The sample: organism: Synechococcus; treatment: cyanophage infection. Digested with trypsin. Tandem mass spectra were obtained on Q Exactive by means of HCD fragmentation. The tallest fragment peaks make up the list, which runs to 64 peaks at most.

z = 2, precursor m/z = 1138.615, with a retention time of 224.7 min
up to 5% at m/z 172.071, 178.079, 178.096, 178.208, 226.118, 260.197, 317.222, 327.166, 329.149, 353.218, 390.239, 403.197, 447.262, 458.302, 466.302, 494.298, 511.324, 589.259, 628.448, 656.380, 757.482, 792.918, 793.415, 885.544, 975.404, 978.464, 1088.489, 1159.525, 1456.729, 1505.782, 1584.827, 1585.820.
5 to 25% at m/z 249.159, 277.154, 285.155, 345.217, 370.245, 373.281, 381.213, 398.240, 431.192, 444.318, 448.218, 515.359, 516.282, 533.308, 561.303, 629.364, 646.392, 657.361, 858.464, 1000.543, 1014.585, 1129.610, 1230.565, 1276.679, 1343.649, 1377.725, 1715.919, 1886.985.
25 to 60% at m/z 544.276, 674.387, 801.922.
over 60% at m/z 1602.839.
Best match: LYIGNLPQTFDEQELAALIK
Posterior probability: 99%
Close rivals: n/a
Theoretical neutral mass: 2275.2100 Da; Explained intensity: 77%; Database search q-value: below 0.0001; Order taken from the database: L1-Y2, E14-L15, I19-K20
Peak assignments: 172.071: int GN, 226.118: int PQ, 249.159: a2, 260.197: y2, 277.154: b2, 285.155: int IGN, 327.166: int PQT, 373.281: y3, 390.239: b3, 398.240: int IGNL, 444.318: y4, 447.262: b4, 448.218: int YIGN, 515.359: y5, 533.308: a5, 544.276: b5-NH3, 561.303: b5, 589.259: int PQTFD, 646.392: a6, 656.380: b6-H2O, 657.361: b6-NH3, 674.387: b6, 757.482: y7, 792.918: y14-H2O++, 793.415: y14-NH3++, 801.922: y14++, 858.464: y15++, 885.544: y8, 1000.543: b9, 1014.585: y9, 1129.610: y10, 1276.679: y11, 1377.725: y12, 1505.782: y13, 1584.827: y14-H2O, 1585.820: y14-NH3, 1602.839: y14, 1715.919: y15, 1886.985: y17